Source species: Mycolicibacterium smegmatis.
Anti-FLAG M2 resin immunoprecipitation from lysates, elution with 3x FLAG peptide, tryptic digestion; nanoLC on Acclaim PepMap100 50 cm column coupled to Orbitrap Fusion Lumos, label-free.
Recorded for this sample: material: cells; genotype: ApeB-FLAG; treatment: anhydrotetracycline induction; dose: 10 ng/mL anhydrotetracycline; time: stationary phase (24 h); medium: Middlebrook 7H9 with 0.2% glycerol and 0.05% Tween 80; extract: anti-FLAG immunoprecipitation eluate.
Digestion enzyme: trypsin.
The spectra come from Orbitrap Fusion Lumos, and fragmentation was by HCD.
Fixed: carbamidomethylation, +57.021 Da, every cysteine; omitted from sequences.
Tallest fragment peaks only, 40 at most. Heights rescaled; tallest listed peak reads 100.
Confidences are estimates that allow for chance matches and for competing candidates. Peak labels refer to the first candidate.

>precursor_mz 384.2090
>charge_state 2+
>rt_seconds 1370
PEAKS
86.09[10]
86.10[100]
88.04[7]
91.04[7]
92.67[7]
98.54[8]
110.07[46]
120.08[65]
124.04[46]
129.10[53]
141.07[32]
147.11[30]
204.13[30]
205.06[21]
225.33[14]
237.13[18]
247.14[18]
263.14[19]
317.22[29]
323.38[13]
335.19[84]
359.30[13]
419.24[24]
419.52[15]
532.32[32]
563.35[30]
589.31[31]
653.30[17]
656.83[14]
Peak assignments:
y1 147.11
y2 204.13
y3 317.22
y5 563.35
b2 205.06
y1-H2O 129.10
b2-CH4SO 141.07
imm(L/I) 86.10
imm(F) 120.08
Matches: {"GM[+15.9949]VFLGK": "good"}
Precursor error: -1.7 ppm
Intensity explained: 47%
Bonds covered: 4 of 6
Protein: Hexapeptide transferase family protein (MSMEI_1024, I7FB24)
Location: 66-72
Organism: Mycolicibacterium smegmatis
Observed mass: 766.403 Da
Order not fixed by the main ion series: G1-M2, V3-F4